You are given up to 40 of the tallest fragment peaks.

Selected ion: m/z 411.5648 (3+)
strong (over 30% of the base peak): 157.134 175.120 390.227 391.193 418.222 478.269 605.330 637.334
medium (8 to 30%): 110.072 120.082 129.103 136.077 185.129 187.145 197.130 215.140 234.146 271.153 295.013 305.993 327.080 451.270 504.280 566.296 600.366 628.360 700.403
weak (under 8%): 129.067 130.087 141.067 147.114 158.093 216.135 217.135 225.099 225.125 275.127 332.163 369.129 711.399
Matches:
- RNFPLTISER - 99%
Modified residues: none; Elemental formula: C54H89N17O16; Calculated mass: 1231.6673 Da; Error: +4.3 ppm; Intensity explained: 55%; Bonds covered: 6 of 9; Protein: Beta-adrenergic receptor kinase 1 (GRK2, P25098); Neutral mass: 1231.673 Da; Order not fixed by the main ion series: R1-N2, P4-L5, S8-E9
Fragment annotation: [(175.120, "y1 +R"), (391.193, "y3 +SE"), (504.280, "y4 +I"), (605.330, "y5 +T"), (271.153, "b2 +RN"), (418.222, "b3 +F"), (628.360, "b5 +PL"), (158.093, "y1-17"), (700.403, "y6-18"), (711.399, "b6-18"), (390.227, "a3"), (600.366, "a5"), (187.145, "int(LT-28)"), (197.130, "int(LT-18)"), (215.140, "int(LT)"), (120.082, "imm F")]

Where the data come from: The sample derives from Homo sapiens. Fragmentation: HCD.